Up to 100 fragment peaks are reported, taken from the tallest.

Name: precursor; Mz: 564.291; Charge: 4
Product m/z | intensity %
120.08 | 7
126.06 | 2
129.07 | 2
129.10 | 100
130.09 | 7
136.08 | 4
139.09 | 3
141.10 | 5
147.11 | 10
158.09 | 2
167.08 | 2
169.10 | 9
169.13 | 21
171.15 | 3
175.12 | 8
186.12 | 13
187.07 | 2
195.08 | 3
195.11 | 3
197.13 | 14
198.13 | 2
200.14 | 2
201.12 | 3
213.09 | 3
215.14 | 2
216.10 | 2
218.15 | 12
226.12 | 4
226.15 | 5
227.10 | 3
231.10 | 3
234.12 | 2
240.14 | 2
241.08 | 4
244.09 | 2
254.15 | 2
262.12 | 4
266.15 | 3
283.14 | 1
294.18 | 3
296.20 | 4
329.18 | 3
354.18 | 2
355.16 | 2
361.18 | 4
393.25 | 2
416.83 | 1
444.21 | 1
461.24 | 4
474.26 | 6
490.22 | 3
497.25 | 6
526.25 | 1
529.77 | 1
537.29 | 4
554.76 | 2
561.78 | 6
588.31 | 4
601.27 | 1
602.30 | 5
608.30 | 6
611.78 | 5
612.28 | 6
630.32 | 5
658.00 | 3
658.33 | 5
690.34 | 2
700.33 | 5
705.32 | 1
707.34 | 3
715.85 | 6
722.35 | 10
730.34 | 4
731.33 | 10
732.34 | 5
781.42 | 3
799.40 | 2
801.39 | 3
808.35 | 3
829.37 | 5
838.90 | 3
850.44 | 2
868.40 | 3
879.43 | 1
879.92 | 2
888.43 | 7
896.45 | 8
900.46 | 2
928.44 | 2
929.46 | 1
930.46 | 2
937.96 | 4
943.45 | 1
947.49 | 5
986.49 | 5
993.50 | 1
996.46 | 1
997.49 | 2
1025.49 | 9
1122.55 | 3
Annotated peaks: {"y1": 147.11, "y2": 218.15, "y4": 461.24, "y5": 608.30, "y6": 722.35, "y7": 850.44, "y8": 947.49, "y8 2+": 474.26, "y14 2+": 838.90, "y15 2+": 888.43, "y16 2+": 937.96, "y17 2+": 986.49, "y17 3+": 658.00, "y18 3+": 690.34, "b2": 186.12, "y1-H2O": 129.10, "y1-NH3": 130.09, "y2-H2O": 200.14, "y2-NH3": 201.12, "y3-H2O": 329.18, "y4-NH3": 444.21, "y6-NH3": 705.32, "y8-NH3": 930.46, "y9-H2O 2+": 529.77, "y15-H2O 2+": 879.43, "y15-NH3 2+": 879.92, "y16-NH3 2+": 929.46, "b2-NH3": 169.10, "b3-NH3": 266.15, "internal PPV": 294.18, "internal PVV": 296.20, "internal PPVV": 393.25, "imm(F)": 120.08, "y17 3+ isotope": 658.33}
Possible peptides:
1) GKPPVVVDRDDEPKNFNEAK (very strong, 99%)
Molecular formula: C98H156N28O33
Theoretical neutral mass: 2253.1390 Da
Intensity explained: 49%
Bonds covered: 12 of 19
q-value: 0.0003
Order not shown by the fragments: G1-K2, V7-E12, N17-E18

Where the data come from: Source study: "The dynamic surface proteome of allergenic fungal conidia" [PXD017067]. Protein cleavage by trypsin. Spectra were acquired on Q Exactive.